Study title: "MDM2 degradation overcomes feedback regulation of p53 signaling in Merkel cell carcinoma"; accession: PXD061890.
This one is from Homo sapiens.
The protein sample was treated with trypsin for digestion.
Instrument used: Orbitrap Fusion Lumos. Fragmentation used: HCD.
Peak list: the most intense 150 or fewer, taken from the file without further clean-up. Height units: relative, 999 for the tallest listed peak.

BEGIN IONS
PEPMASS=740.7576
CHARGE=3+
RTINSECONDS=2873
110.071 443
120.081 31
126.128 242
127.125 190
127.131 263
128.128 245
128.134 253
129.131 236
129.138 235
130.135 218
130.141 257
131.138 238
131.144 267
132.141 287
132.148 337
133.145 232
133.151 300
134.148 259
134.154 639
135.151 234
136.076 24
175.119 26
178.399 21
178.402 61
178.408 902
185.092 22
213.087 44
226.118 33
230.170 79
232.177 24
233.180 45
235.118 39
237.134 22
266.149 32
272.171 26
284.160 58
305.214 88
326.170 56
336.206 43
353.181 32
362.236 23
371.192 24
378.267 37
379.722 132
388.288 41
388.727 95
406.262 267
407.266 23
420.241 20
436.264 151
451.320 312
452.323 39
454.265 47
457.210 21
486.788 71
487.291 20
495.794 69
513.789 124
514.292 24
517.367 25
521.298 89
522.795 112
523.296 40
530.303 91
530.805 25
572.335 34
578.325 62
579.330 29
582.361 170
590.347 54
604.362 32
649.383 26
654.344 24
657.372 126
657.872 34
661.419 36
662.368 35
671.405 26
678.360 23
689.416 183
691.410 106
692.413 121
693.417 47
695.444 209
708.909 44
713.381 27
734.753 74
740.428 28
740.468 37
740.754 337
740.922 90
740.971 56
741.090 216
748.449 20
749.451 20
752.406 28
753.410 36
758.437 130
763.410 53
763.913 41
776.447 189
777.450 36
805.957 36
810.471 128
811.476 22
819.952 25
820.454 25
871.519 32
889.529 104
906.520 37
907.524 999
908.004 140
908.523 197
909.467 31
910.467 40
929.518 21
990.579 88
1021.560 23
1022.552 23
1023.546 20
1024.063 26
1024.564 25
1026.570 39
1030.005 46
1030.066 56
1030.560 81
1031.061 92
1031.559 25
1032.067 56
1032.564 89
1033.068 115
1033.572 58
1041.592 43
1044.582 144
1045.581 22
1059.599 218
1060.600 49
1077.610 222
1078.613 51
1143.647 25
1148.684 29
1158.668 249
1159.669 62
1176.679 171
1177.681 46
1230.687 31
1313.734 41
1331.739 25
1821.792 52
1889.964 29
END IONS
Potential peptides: {"(tmtpro)-TPSVSLTSVHPDLMK(tmtpro)": "99%"}
Share of listed intensity explained: 74%; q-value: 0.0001; Protein: Vacuolar fusion protein CCZ1 homolog (CCZ1, P86791); Neutral mass: 2219.251 Da
Matched peaks: y5 at 907.524, tag reporter at 134.154, H immonium at 110.071, tag reporter at 132.148, parent+++ at 740.754, y1 at 451.320, tag reporter at 133.151, tag reporter at 132.141, tag reporter at 131.144, b1 at 406.262, tag reporter at 127.131, tag reporter at 134.148, tag reporter at 130.141, tag reporter at 128.134, b9-H2O at 1158.668, tag reporter at 128.128, tag reporter at 126.128, tag reporter at 131.138, tag reporter at 129.131, tag reporter at 129.138, tag reporter at 135.151, tag reporter at 133.145, b8 at 1077.610, b8-H2O at 1059.599, tag reporter at 130.135, parent+++ M+1 at 741.090, y3 at 695.444, y5 M+1 at 908.523, tag reporter at 127.125, b5 at 776.447, b4 at 689.416, b9 at 1176.679, y2 at 582.361, y6 at 1044.582, y14++ at 908.004, b5-H2O at 758.437, y4 at 810.471, b10++ at 657.372, y6-H2O++ at 513.789, y6++ at 522.795, b6 at 889.529, b7 at 990.579, tag ion at 305.214, parent-H2O+++ at 734.753, b9-H2O M+1 at 1159.669, int PSV at 284.160, int PDL at 326.170, b3 at 590.347, b12++ at 763.410, b8 M+1 at 1078.613, b8-H2O M+1 at 1060.600, y5++ at 454.265, b9 M+1 at 1177.681, int PD at 213.087, b12++ M+1 at 763.913, b10 at 1313.734, y6++ M+1 at 523.296, int HP at 235.118, y1 M+1 at 452.323, y6-H2O at 1026.570, a1 at 378.267, a4 at 661.419, b5 M+1 at 777.450, y7++ at 572.335, b10++ M+1 at 657.872, b6-H2O at 871.519, int PSV-H2O at 266.149, y8 at 1230.687, a9 at 1148.684, b4-H2O at 671.405, y7 at 1143.647, b13++ at 819.952, b13++ M+1 at 820.454, y9 at 1331.739, y6-H2O++ M+1 at 514.292, int PSVS at 371.192, b1 M+1 at 407.266, int VH at 237.134, y6 M+1 at 1045.581, int PS at 185.092, y4 M+1 at 811.476, int PDLM at 457.210, a5 at 748.449